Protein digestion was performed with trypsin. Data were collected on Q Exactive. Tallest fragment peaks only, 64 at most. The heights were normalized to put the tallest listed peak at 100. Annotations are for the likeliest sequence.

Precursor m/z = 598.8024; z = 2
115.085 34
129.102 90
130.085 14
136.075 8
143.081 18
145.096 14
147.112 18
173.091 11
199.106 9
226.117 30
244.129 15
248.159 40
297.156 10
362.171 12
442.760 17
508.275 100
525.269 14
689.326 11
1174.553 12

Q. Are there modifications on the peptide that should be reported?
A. No modification to report.

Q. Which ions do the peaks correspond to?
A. 508.275 -> y4, 129.102 -> y1-H2O, 248.159 -> y2, 115.085 -> a2, 226.117 -> b3-H2O, 147.112 -> y1, 143.081 -> b2, 244.129 -> b3, 130.085 -> y1-NH3, 145.096 -> int(AT-CO), 362.171 -> int(PYT), 173.091 -> int(AT), 689.326 -> b7, 297.156 -> b4-H2O, 136.075 -> imm. Y

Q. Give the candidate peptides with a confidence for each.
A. AATAMKDPYTK [secure]

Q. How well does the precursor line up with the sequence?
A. The m/z should be 598.8026 in theory, so the error is -0.4 ppm.

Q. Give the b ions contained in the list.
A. b2, b3 and b7.